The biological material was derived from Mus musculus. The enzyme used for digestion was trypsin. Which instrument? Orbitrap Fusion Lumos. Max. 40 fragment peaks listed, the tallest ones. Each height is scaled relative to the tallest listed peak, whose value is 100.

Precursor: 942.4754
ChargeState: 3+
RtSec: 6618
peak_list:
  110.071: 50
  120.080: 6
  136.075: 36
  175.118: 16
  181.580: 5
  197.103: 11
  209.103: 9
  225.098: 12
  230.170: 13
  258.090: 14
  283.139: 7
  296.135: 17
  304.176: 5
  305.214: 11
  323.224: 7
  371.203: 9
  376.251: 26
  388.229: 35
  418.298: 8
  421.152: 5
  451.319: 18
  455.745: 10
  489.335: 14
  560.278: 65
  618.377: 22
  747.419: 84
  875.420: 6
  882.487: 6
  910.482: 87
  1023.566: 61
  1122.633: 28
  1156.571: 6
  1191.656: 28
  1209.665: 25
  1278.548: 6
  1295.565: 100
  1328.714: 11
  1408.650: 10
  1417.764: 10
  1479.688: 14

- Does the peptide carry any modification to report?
  Yes, report a TMTpro tag on the N-terminus and carbamidomethylation on C13.

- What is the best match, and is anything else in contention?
  (tmtpro)-ALEEYLVSHAIPC(cam)YSLDGDNVR (0.99)

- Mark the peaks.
  110.071 = imm(H) | 136.075 = imm(Y) | 175.118 = y1 | 197.103 = SH-CO internal | 209.103 = HA internal | 225.098 = SH internal | 258.090 = PC(cam) internal | 296.135 = SHA internal | 305.214 = cleaved tag | 371.203 = y3-NH3 | 376.251 = b1 | 388.229 = y3 | 421.152 = PC(cam)Y internal | 489.335 = b2 | 560.278 = y5 | 618.377 = b3 | 747.419 = b4 | 875.420 = y8 | 882.487 = a5 | 910.482 = b5 | 1023.566 = b6 | 1122.633 = b7 | 1191.656 = b8-H2O | 1209.665 = b8 | 1278.548 = y11-NH3 | 1295.565 = y11 | 1328.714 = b9-H2O | 1408.650 = y12 | 1417.764 = b10 | 1479.688 = y13

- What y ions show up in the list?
  y1, y3, y5, y8, y11, y12 and y13.

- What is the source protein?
  Bifunctional 3'-phosphoadenosine 5'-phosphosulfate synthase 2 (Papss2, O88428), residues 62 to 83 (shared; other genes: 1).